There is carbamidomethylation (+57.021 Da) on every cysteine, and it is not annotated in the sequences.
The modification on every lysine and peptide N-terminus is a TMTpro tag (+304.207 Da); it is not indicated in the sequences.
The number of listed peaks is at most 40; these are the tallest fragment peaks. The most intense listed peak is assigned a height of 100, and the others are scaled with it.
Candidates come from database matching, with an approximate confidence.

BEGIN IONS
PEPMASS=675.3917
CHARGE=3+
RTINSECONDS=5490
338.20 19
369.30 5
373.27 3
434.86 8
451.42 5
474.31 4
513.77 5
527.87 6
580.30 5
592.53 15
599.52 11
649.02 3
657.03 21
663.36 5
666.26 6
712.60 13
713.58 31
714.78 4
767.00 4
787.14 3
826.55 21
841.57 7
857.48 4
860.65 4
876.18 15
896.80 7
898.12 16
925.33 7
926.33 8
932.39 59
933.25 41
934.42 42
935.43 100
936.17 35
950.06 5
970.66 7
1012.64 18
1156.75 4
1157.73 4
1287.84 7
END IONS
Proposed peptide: KMWEELPEVVR
Match confidence: 0.99
Close rivals: n/a
Formula: C80[13C]14H152N18[15N]4O24S | Calculated mass: 2023.1422 Da | Share of listed intensity explained: 29% | Cleavages seen: 8 of 10 | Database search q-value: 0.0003 | From protein: D-beta-hydroxybutyrate dehydrogenase, mitochondrial (BDH1, Q02338) | Position in protein: 259-269 | Taxon: Homo sapiens | Measured neutral mass: 2023.153 Da | Residues whose order the peaks leave open: P7-E8, V10-R11
Fragment annotation: 713.58 = b6++ | 657.03 = b5++ | 826.55 = b8++ | 876.18 = b9++ | 592.53 = b4++ | 712.60 = y6+ | 599.52 = y5+ | 434.86 = b2++ | 970.66 = y8+ | 1287.84 = y10+ | 841.57 = y7+ | 527.87 = b3++ | 1156.75 = y9+ | 373.27 = y3+

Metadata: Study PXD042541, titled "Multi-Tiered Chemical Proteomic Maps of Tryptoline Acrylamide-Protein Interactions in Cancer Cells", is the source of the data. This sample is of Homo sapiens origin. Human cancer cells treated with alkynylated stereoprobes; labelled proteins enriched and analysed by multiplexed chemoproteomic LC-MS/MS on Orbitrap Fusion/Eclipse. Sample conditions: strain: Ramos; material: cells. Digestion of the proteins employed trypsin. Fragmented using CID. Fragment m/z values are accurate only to about 0.5.